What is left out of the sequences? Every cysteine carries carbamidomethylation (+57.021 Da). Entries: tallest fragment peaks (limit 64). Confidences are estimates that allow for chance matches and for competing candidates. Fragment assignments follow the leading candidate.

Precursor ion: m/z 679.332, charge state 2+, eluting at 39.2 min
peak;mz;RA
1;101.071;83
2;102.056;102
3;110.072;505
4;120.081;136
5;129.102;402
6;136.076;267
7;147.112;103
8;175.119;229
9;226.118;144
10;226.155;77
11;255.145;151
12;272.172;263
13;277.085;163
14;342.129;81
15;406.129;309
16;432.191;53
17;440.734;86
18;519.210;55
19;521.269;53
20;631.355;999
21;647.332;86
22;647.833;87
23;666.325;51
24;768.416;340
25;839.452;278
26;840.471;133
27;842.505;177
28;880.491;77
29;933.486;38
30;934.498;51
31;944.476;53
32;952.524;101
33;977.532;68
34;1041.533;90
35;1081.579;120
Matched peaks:
175.119 → y1+
272.172 → y2+
631.355 → y5+
768.416 → y6+
839.452 → y7+
1081.579 → y9+
277.085 → b2+
406.129 → b3+
519.210 → b4+
255.145 → y2-NH3+
342.129 → b3-CH4SO+
647.332 → precursor-CH4SO++
102.056 → Imm-E
110.072 → Imm-H
136.076 → Imm-Y
647.833 → precursor-CH4SO++ isotope
Putative peptide: M[+15.9949]EELAHPYVPR
Confidence in the match: very high, 99%
Modifications: oxidation on M1; Formula: C60H92N16O18S; Monoisotopic mass: 1356.6496 Da; Precursor neutral mass: 1356.649 Da; Order not fixed by the main ion series: M1-E2, P7-V9

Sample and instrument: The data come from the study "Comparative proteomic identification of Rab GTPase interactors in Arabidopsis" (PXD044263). The sample analysed here came from Arabidopsis thaliana. Experimental condition: strain: Col-0; material: roots; treatment: naphthyl acetic acid; dose: 5 µM; time: 3 days after treatment (17 days growth); medium: 0.3x Murashige and Skoog, 1% sucrose, liquid; extract: anti-GFP co-immunoprecipitation of crosslinked microsomes. Proteins were digested with trypsin. Instrument for these spectra: Q Exactive.